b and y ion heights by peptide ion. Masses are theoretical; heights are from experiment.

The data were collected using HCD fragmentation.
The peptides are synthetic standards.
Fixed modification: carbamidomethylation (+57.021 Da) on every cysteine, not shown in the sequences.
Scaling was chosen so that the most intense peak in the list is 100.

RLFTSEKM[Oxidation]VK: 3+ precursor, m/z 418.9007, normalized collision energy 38
147.11	29	y1
209.13	1	b3(2+)
246.18	13	y2
259.66	1	b4(2+)
261.16	3	y4(2+)
270.19	100	b2
369.20	2	y6(2+)
393.22	22	y3
417.26	85	b3
431.74	1	b7(2+)
518.31	20	b4
521.31	12	y4
605.34	15	b5
650.35	4	y5
734.38	18	b6
737.39	6	y6
838.43	1	y7
862.48	20	b7

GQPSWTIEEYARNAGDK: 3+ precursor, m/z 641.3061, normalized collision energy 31
147.11	33	y1
186.09	53	b2
262.14	5	y2
283.14	4	b3
319.16	7	y3
390.20	4	y4
447.73	3	y8(2+)
504.24	4	y5
512.25	6	y9(2+)
576.77	11	y10(2+)
633.31	24	y11(2+)
660.34	10	y6
683.83	41	y12(2+)
731.38	12	y7
776.87	48	y13(2+)
820.39	50	y14(2+)
868.92	100	y15(2+)
894.44	17	y8
1023.49	15	y9
1152.53	25	y10
1265.61	14	y11
1366.66	12	y12

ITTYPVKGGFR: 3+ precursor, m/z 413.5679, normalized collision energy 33
175.12	9	y1
215.14	12	b2
282.67	6	y5(2+)
322.19	2	y2
332.20	5	y6(2+)
379.21	4	y3
380.73	100	y7(2+)
436.23	34	y4
462.26	37	y8(2+)
512.78	8	y9(2+)
532.79	2	b10(2+)
563.31	29	y10(2+)
564.33	44	y5
663.39	17	y6
760.45	97	y7
923.51	12	y8

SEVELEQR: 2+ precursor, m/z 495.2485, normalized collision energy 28
175.12	6	y1
217.08	96	b2
273.16	1	y4(2+)
303.18	16	y2
316.15	16	b3
337.68	1	y5(2+)
387.21	14	y6(2+)
432.22	23	y3
445.19	8	b4
451.73	1	y7(2+)
545.30	53	y4
558.28	1	b5
674.35	83	y5
773.42	100	y6
902.46	1	y7

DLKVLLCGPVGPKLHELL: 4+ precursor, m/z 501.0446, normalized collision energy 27
132.10	40	y1
229.12	22	b2
245.19	16	y2
285.19	2	b5(2+)
341.73	4	b6(2+)
357.21	5	b3
368.23	3	y10(3+)
440.58	16	y12(3+)
456.28	18	b4
478.27	10	y13(3+)
548.32	4	b10(2+)
551.83	22	y10(2+)
569.37	71	b5
580.35	77	y11(2+)
586.33	9	b16(3+)
591.69	32	y16(3+)
624.37	3	y5
629.38	5	y17(3+)
660.36	100	y12(2+)
682.45	21	b6
716.90	16	y13(2+)
773.44	5	y14(2+)
814.47	3	b15(2+)
849.52	3	y7
906.54	6	y8

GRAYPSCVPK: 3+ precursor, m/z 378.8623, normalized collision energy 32
147.11	81	y1
214.13	24	b2
224.62	1	b4(2+)
244.17	100	y2
252.14	1	y4(2+)
273.15	7	b5(2+)
285.17	42	b3
343.23	9	y3
344.18	5	y6(2+)
448.23	89	b4
494.74	2	b9(2+)
545.28	1	b5
590.30	14	y5
632.32	3	b6
687.35	4	y6

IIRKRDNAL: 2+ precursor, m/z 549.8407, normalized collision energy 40
132.10	7	y1
334.24	14	b5(2+)
391.75	62	b6(2+)
493.30	100	y8(2+)
716.40	15	y6

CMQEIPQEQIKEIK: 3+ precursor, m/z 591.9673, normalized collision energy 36
147.11	42	y1
260.20	49	y2
292.08	37	b2
389.24	11	y3
420.14	37	b3
508.29	3	y8(2+)
517.33	19	y4
549.18	45	b4
556.82	100	y9(2+)
613.36	5	y10(2+)
630.42	12	y5
662.26	13	b5
758.48	16	y6
887.52	31	y7
1015.58	15	y8
1112.63	72	y9
1225.72	3	y10

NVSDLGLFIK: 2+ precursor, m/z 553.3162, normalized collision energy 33
147.11	17	y1
214.12	36	b2
260.20	10	y2
301.15	3	b3
407.27	17	y3
416.18	2	b4
520.35	4	y4
577.37	16	y5
690.45	22	y6
699.37	1	b7
805.48	14	y7
846.44	1	b8
892.51	100	y8

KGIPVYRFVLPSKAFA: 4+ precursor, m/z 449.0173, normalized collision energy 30
186.12	3	b2
198.63	1	b4(2+)
237.12	3	y2
248.17	1	b5(2+)
272.17	3	b7(3+)
299.21	27	b3
308.16	1	y3
310.67	37	y6(2+)
321.19	1	b8(3+)
367.22	3	y7(2+)
396.26	14	b4
407.75	18	b7(2+)
424.26	1	b11(3+)
436.26	8	y4
481.28	48	b8(2+)
495.33	2	b5
523.29	19	y5
530.82	100	b9(2+)
587.36	13	b10(2+)
620.34	56	y6
649.87	2	y11(2+)
679.40	3	b12(2+)
733.42	1	y7
814.49	1	b7
961.56	2	b8
1060.63	2	b9

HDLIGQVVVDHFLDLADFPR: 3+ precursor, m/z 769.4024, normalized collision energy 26
175.12	3	y1
253.09	92	b2
272.17	12	y2
332.67	2	b6(2+)
366.18	36	b3
382.21	10	b7(2+)
419.24	76	y3
431.74	11	b8(2+)
479.26	38	b4
534.27	10	y4
536.28	3	b5
605.30	18	y5
607.32	60	b11(2+)
615.82	38	y10(2+)
664.34	18	b6
673.33	12	y11(2+)
680.85	44	b12(2+)
718.39	38	y6
722.86	10	y12(2+)
737.40	22	b13(2+)
763.41	91	b7
772.40	18	y13(2+)
794.91	46	b14(2+)
821.93	10	y14(2+)
833.42	35	y7
851.45	17	b15(2+)
862.48	19	b8
885.96	14	y15(2+)
886.97	12	b16(2+)
914.47	77	y16(2+)
944.48	58	b17(2+)
946.50	59	y8
961.55	13	b9
971.02	46	y17(2+)
1018.02	4	b18(2+)
1027.56	100	y18(2+)
1076.57	36	b10
1085.07	65	y19(2+)
1093.57	42	y9
1230.63	12	y10
1345.65	15	y11
1444.72	12	y12
1543.79	8	y13

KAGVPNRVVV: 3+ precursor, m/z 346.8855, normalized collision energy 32
118.09	65	y1
200.14	13	b2
217.15	6	y2
257.16	18	b3
356.23	36	b4
362.22	100	b7(2+)
411.75	16	b8(2+)
472.32	12	y4
567.32	12	b6
586.37	30	y5
683.42	21	y6
723.43	10	b7
822.49	7	b8

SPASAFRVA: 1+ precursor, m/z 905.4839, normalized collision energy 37
185.09	50	b2
256.13	80	b3
343.16	51	b4
414.20	41	b5
561.27	69	b6
717.37	100	b7

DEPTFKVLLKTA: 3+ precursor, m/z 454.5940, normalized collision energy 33
191.10	87	y2
216.64	1	y4(2+)
245.08	100	b2
319.20	48	y3
322.72	2	y6(2+)
342.13	1	b3
386.77	13	y7(2+)
432.28	32	y4
443.18	1	b4
460.30	13	y8(2+)
510.83	27	y9(2+)
545.37	27	y5
559.35	60	y10(2+)
644.43	14	y6
772.53	11	y7
817.41	2	b7
919.60	8	y8
1020.65	5	y9